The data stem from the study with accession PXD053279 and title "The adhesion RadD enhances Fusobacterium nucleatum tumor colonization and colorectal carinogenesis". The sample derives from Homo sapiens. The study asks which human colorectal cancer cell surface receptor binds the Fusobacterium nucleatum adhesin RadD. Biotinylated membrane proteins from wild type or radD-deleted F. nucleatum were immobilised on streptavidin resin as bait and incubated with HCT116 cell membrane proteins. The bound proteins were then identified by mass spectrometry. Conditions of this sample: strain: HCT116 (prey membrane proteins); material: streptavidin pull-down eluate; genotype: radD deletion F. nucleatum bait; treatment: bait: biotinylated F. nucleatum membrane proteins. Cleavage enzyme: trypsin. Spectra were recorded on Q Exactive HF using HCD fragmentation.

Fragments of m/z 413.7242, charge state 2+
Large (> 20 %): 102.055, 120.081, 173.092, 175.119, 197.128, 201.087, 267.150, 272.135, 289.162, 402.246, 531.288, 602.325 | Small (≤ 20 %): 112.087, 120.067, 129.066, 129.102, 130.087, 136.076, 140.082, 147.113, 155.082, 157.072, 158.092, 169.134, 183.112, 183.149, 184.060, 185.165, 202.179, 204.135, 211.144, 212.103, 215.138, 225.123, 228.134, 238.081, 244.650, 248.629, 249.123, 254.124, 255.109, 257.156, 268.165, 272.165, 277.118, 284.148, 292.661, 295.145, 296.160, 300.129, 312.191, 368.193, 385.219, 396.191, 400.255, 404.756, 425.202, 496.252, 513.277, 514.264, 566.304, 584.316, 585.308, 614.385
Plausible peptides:
1) (pyro)-QIAEINR 75%
Observed mass: 825.434 Da
Interpreted peaks: imm E at 102.055, imm R-NH3 at 112.087, y1-NH3 at 158.092, int AE-CO at 173.092, y1 at 175.119, a2 at 197.128, int AE at 201.087, b2 at 225.123, int IN at 228.134, a3 at 268.165, y2-NH3 at 272.135, y2 at 289.162, y5-H2O++ at 292.661, b3 at 296.160, y3-NH3 at 385.219, y3 at 402.246, b4 at 425.202, y4-H2O at 513.277, y4-NH3 at 514.264, y4 at 531.288, y5-H2O at 584.316, y5 at 602.325